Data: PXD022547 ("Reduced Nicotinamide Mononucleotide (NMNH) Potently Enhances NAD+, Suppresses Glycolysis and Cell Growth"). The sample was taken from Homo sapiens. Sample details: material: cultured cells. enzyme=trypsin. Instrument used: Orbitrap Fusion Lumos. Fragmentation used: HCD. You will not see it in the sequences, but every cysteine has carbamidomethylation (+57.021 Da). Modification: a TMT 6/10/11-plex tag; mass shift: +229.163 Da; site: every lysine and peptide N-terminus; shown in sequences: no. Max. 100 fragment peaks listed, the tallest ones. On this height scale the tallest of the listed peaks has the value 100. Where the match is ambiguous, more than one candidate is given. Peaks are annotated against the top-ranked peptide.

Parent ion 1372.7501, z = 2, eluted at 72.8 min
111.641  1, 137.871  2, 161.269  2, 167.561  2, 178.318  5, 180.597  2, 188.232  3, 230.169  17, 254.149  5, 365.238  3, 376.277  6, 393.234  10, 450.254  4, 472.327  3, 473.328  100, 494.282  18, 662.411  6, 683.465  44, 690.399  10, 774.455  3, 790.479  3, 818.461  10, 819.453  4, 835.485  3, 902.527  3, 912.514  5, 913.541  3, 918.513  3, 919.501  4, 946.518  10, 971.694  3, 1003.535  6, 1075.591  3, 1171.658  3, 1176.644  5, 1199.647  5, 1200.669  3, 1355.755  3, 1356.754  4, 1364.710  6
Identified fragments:
376.277,y(1) +K
473.328,y(2) +P
683.465,y(4) +PI
1075.591,y(8)
1176.644,y(9) +T
393.234,b(1) +Y
494.282,b(2) +T
690.399,b(4) +PV
818.461,b(5) +Q
946.518,b(6) +Q
1003.535,b(7) +G
1199.647,b(9) +PV
1355.755,b(11) +GV
365.238,a(1)
662.411,a(4)
254.149,internal GPV
230.169,cleaved tag
1356.754,b(11) isotope
Proposed peptides:
* YTPVQQGPVGVNVTYGGDPIPK - confident, 99%
Precursor mass error: -3.4 ppm
Share of listed intensity explained: 80%
Bond coverage: 13 of 21
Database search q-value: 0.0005
Source protein: Filamin-A (FLNA, P21333)
Residues: 937-958
Organism: Homo sapiens
Observed mass: 2743.486 Da
Order not shown by the fragments: P3-V4, P8-V9, G10-V11, N12-V13, Y15-D18, P19-I20